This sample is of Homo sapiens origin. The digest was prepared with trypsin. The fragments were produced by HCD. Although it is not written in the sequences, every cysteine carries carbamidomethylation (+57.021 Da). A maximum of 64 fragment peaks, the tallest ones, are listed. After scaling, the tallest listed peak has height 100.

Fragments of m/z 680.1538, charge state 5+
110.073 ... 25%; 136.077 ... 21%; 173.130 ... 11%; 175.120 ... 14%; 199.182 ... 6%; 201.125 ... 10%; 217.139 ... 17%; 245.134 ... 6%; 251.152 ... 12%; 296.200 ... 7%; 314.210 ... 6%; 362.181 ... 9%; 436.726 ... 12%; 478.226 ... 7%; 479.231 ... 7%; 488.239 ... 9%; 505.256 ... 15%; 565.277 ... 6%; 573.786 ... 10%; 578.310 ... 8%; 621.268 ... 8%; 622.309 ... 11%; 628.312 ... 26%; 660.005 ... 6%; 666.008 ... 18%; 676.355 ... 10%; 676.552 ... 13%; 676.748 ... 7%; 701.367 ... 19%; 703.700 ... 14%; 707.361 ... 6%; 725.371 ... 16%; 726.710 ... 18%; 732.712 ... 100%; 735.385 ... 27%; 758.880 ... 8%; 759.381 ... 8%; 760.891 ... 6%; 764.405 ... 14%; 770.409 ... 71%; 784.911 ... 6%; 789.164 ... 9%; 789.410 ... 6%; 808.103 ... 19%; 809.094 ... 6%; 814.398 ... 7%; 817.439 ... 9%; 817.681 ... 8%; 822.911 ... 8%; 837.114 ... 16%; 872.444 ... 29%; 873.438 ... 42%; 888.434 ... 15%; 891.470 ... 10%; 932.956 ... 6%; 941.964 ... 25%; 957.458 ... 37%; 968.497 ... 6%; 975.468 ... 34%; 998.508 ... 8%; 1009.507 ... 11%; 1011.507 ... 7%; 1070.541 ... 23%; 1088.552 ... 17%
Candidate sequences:
  MLLHTEYSLLSLLHTQDGVVHHHGLFQDR [99%]
Modified residues: none
Bond coverage: 18 of 28
Source protein: Serine/threonine-protein kinase 40 (STK40, Q8N2I9)
Position in protein: 88-116
Protein's organism: Homo sapiens
Labelled peaks: 110.07: immonium H | 136.08: immonium Y | 173.13: int. SL-CO | 175.12: y1 | 201.13: int. SL | 217.14: a2 | 245.13: b2 | 251.15: int. LH | 296.20: int. SLL-H2O | 314.21: int. SLL | 436.73: y7++ | 479.23: b8-H2O++ | 488.24: b8++ | 505.26: y8++ | 565.28: y4 | 573.79: y9++ | 628.31: y16+++ | 676.55: precursor-H2O^5 | 676.75: precursor-NH3^5 | 701.37: y12++ | 703.70: y18+++ | 707.36: b6-H2O | 725.37: b6 | 732.71: y19+++ | 735.39: y6 | 758.88: y13++ | 759.38: y13++ iso1 | 770.41: y20+++ | 808.10: y21+++ | 814.40: y14-NH3++ | 822.91: y14++ | 837.11: y22+++ | 872.44: y7 | 873.44: y15++ | 888.43: b7 | 891.47: y23+++ | 932.96: y16-H2O++ | 941.96: y16++ | 957.46: b8-H2O | 975.47: b8 | 1009.51: y8 | 1070.54: b9-H2O | 1088.55: b9